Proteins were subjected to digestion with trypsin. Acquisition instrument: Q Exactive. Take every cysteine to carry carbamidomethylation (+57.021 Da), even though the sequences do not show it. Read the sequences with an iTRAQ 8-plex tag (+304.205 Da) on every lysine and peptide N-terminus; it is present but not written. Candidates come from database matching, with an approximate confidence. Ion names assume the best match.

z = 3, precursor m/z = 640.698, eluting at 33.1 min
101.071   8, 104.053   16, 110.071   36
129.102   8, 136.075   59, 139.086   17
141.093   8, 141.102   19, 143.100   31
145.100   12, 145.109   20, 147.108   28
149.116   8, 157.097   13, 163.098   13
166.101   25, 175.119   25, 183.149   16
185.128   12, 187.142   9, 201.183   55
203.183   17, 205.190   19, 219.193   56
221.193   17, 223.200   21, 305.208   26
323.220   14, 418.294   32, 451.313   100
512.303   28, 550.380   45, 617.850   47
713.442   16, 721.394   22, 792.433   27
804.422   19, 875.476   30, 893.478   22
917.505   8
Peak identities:
ion	m/z
immonium Y	136.08
tag ion	305.21
b1	418.29
y1	451.31
y2	550.38
y3	713.44
b4	721.39
b5	792.43
b6	893.48
Assignment: LSSEATLNSYVK
Posterior probability: 0.99
Chemical formula: C71[13C]14H142N20[15N]2O27
Calculated mass: 1919.0825 Da
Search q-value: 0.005
Taxon: Ctenopharyngodon idella
Observed mass: 1919.072 Da